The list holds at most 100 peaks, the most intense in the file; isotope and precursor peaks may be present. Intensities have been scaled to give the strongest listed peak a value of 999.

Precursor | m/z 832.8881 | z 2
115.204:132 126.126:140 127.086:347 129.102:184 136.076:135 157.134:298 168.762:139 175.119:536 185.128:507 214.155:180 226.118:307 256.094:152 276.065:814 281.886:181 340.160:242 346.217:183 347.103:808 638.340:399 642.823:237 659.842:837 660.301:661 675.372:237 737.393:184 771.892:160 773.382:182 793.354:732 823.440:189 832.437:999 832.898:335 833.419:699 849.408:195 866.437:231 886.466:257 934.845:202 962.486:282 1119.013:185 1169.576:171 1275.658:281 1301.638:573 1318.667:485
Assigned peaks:
175.119,y1 +R
346.217,y2 +K(+43.01)
737.393,y5 +DLY
866.437,y6 +E
1318.667,y10
659.842,y10²⁺
276.065,b2 +C(+57.02)D
347.103,b3 +A
849.408,y6-NH3
962.486,y7-NH3
1301.638,y10-NH3
226.118,internal PQ
340.160,internal PQN
136.076,immonium Y
Leading candidate: C(+57.02)DAPQNLEDLYK(+43.01)R (90%)
Precursor mass error: -0.5 ppm
Cleavages seen: 6 of 12
From protein: Glutamyl-tRNA(Gln) amidotransferase subunit A (gatA, Q9HVT8)
Organism: Pseudomonas aeruginosa
Measured neutral mass: 1663.762 Da
Stretches of unproven order: C1-D2, P4-L7, D9-Y11

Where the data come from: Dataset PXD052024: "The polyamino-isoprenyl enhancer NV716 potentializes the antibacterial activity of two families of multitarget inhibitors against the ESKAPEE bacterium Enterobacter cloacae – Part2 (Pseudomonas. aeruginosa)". This sample is of Pseudomonas aeruginosa BWHPSA046 origin. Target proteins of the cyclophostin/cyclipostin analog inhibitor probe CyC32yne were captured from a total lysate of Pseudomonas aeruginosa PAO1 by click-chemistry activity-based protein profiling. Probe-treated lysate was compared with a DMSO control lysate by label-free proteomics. enzyme=trypsin. Tandem mass spectra were obtained on Q Exactive Plus. Where isotope peaks gave a fragment's charge, it was converted to its singly charged m/z.